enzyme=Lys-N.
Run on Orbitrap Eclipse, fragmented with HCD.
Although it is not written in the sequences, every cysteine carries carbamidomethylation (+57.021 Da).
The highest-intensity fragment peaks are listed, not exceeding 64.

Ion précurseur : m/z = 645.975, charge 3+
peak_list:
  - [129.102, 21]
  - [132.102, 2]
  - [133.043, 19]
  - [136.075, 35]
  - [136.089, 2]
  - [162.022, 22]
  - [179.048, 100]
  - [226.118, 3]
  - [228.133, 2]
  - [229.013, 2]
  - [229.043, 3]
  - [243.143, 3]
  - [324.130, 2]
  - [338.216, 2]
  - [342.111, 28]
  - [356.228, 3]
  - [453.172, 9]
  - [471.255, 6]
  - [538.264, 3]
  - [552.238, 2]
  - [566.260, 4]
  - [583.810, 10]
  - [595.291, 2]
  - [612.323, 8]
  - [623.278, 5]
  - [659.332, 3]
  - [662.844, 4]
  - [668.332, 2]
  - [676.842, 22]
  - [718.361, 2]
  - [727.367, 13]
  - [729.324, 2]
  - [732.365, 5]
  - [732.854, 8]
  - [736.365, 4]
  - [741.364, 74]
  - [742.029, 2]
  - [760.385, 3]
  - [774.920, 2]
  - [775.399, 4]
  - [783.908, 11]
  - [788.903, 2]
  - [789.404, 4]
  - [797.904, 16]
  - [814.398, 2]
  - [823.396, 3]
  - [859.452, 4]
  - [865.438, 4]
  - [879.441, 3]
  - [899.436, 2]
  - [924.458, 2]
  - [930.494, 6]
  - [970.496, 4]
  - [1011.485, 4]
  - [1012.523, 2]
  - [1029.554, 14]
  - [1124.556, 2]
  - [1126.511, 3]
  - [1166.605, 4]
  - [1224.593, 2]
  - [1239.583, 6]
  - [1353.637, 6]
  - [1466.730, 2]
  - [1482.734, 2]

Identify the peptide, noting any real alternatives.
  KNLDSTTVAVHGEEIYC (very strong)

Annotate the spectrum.
imm C(cam) (133.04), imm Y (136.08), y1+ (179.05), b2-NH3+ (226.12), int NL (228.13), b2+ (243.14), int HGE (324.13), b3-H2O+ (338.22), y2+ (342.11), b3+ (356.23), int HGEE (453.17), b4+ (471.26), b11++ (583.81), b12++ (612.32), b6+ (659.33), b13-NH3++ (668.33), b13++ (676.84), b14-H2O++ (732.37), b14-NH3++ (732.85), b14++ (741.36), b7+ (760.39), b15-H2O++ (788.90), b15-H2O++ 13C (789.40), b15++ (797.90), b8+ (859.45), b16++ (879.44), b9+ (930.49), b10-NH3+ (1012.52), b10+ (1029.55), b11+ (1166.61)

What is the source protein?
Cysteine and glycine-rich protein 1 (CSRP1, P21291), residues 42 to 58.